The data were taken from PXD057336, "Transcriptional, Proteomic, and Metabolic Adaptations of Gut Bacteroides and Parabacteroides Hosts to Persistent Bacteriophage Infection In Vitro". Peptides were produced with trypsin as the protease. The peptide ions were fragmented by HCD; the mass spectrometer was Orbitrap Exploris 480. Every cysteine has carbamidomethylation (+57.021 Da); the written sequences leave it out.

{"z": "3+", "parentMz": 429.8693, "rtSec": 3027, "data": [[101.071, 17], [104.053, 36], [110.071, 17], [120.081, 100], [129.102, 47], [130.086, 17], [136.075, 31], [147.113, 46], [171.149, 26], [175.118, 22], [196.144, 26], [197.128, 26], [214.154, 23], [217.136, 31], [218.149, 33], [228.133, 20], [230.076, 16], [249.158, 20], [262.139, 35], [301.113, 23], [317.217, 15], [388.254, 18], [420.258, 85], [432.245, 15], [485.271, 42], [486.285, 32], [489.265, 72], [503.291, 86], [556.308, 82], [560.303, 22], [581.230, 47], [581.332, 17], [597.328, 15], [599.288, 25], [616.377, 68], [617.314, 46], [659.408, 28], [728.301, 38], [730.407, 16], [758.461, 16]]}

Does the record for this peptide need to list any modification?
Nope.

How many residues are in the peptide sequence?
The peptide has 12 residues.

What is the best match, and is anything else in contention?
DNHVDFAGGIDK (firm)

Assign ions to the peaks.
147.113 y1
262.139 y2
432.245 y4
489.265 y5
560.303 y6
230.076 b2
581.230 b5
728.301 b6
129.102 y1-18
130.086 y1-17
228.133 internal-GGI
110.071 imm(H)
120.081 imm(F)
Probable second peptide in the scan: KGLDAALNDAVAK [z=3] - y2 218.149, y3 317.217, y4 388.254, b5 485.271, b6 556.308, y7 730.407